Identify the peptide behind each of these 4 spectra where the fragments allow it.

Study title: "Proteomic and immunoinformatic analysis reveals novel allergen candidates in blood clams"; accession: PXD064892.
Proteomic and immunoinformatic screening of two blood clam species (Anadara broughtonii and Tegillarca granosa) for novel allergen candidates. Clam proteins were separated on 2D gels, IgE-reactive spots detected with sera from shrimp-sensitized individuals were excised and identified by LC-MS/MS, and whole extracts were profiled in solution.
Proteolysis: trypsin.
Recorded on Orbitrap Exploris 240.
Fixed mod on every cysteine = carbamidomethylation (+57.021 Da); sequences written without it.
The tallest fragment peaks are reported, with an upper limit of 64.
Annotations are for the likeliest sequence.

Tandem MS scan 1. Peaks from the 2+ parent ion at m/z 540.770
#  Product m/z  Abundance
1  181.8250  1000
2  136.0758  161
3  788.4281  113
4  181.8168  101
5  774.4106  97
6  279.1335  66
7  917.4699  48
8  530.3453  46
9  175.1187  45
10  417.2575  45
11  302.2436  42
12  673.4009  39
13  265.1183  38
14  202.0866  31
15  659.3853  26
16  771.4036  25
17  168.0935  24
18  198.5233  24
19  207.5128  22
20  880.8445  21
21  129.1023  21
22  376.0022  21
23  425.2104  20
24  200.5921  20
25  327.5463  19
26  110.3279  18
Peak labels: 175.1187 y1 +R | 417.2575 y3 +NK | 530.3453 y4 +I | 659.3853 y5 +E | 788.4281 y6 +E | 917.4699 y7 +E | 771.4036 y6-NH3 | 265.1183 a2 | 136.0758 Y immonium
Possible peptides:
#1 YEEEINKR, 0.35
#2 YEDE[Methyl]INKR, 0.30
#3 YED[Methyl]EINKR, 0.15
#4 YE[Methyl]DEINKR, 0.05
Measured neutral mass: 1079.525 Da

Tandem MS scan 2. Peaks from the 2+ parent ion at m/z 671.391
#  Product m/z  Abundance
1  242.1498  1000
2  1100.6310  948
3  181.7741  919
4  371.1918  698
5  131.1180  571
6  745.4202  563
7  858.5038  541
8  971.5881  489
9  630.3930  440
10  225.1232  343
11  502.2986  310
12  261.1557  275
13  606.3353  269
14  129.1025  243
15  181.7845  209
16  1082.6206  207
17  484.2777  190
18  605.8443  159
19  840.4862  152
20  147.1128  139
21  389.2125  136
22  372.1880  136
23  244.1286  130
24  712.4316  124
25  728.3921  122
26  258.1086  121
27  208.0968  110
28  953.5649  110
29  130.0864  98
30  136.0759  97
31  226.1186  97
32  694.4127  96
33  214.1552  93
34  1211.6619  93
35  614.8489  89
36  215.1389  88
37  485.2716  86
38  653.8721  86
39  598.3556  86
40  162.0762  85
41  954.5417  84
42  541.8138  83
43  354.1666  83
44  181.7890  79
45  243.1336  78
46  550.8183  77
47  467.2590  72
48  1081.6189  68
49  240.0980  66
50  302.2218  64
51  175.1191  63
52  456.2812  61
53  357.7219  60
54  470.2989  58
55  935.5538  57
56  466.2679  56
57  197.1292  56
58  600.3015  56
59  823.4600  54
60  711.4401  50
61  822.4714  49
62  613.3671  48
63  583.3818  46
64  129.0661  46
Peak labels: none
Possible peptides: not identified
Measured neutral mass: 1340.767 Da

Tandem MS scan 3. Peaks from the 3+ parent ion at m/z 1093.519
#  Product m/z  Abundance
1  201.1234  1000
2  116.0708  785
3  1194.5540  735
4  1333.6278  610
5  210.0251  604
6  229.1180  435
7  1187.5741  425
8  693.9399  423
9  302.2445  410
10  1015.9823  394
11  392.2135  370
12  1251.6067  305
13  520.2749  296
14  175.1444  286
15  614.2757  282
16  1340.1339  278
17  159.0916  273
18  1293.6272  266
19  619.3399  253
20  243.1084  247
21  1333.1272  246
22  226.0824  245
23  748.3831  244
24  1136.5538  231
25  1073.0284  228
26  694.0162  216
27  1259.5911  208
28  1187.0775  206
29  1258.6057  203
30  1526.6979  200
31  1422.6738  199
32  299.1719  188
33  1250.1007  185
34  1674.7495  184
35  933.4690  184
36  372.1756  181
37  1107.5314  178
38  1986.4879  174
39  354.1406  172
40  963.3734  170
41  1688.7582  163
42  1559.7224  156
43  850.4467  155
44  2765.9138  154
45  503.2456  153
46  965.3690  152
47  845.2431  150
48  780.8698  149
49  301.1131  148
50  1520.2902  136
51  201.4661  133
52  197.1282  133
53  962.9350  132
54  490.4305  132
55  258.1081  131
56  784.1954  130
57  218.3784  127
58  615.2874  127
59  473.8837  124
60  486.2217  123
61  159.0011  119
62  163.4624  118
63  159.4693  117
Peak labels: 392.2135 y4 | 520.2749 y5 +Q | 619.3399 y6 +V | 748.3831 y7 +E | 933.4690 y9 +GQ | 1107.5314 y11 +SS | 1194.5540 y12 +S | 1293.6272 y13 +V | 1422.6738 y14 +E | 1559.7224 y15 +H | 1688.7582 y16 +E | 1015.9823 y19^2+ +TQI | 1136.5538 y21^2+ +QI | 1187.0775 y22^2+ +T | 1251.6067 y23^2+ +E | 1333.1272 y24^2+ +Y | 229.1180 b2 +DI | 372.1756 b3 +E[Methyl] | 486.2217 b4 +N | 614.2757 b5 +Q | 503.2456 y5-NH3 | 201.1234 a2 | 243.1084 internal NQ | 258.1081 internal E[Methyl]N | 1187.5741 y22^2+ 13C | 1333.6278 y24^2+ 13C
Possible peptides:
#1 DIE[Methyl]NQYETQITQIEHEVSSSGQEVQSSAK, 0.90
Elemental formula: C136H216N38O56
Theoretical neutral mass: 3277.5222 Da
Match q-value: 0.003
Measured neutral mass: 3277.535 Da
Residues whose order the peaks leave open: D1-I2, Q9-I10, T11-I13, G21-Q22, S26-K29

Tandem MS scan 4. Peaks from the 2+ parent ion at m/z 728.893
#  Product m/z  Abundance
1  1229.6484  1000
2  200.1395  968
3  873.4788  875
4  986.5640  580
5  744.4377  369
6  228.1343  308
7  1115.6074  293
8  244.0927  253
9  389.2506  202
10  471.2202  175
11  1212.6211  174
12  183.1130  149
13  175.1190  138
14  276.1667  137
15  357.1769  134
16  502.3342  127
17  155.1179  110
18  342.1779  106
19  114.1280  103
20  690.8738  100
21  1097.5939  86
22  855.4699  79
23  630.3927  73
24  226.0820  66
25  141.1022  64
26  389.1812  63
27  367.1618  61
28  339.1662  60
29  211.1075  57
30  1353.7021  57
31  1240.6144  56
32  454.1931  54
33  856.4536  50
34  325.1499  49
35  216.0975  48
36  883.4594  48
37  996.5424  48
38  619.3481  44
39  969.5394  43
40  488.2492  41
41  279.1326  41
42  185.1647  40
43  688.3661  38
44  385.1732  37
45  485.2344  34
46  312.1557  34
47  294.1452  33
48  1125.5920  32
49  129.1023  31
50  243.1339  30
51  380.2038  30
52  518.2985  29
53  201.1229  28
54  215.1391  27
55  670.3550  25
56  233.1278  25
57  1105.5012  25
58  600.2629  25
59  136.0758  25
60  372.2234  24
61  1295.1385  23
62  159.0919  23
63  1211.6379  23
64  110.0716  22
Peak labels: none
Possible peptides: no confident match
Measured neutral mass: 1455.771 Da